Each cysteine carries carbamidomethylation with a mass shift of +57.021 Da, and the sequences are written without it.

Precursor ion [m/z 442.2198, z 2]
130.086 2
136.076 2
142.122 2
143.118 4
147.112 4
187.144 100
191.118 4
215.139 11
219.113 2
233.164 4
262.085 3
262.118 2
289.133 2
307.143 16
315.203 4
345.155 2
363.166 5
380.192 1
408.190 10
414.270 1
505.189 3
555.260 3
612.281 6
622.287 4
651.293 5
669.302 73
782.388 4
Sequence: TIGGFTCK (50%); alternatively TLGGFTCK (50%)
I/L variants: identical fragment masses.
Assignments, assuming the first:
- y1-NH3, 130.086
- y1, 147.112
- a2, 187.144
- b2, 215.139
- internal-TC, 262.085
- internal-GGF, 262.118
- y2-H2O, 289.133
- y2, 307.143
- internal-GGFT, 363.166
- y3, 408.190
- y4, 555.260
- y5, 612.281
- y6-H2O, 651.293
- y6, 669.302
- y7, 782.388

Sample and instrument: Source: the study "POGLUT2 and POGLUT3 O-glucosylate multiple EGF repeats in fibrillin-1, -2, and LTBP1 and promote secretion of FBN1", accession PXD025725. The origin of the sample is Homo sapiens. Conditions of this sample: strain: HEK293T; material: recombinant protein purified from conditioned medium; genotype: wild type; protein: FBN2 C-terminal fragment. Enzyme used for proteolysis: trypsin. Acquisition: HCD on Q Exactive.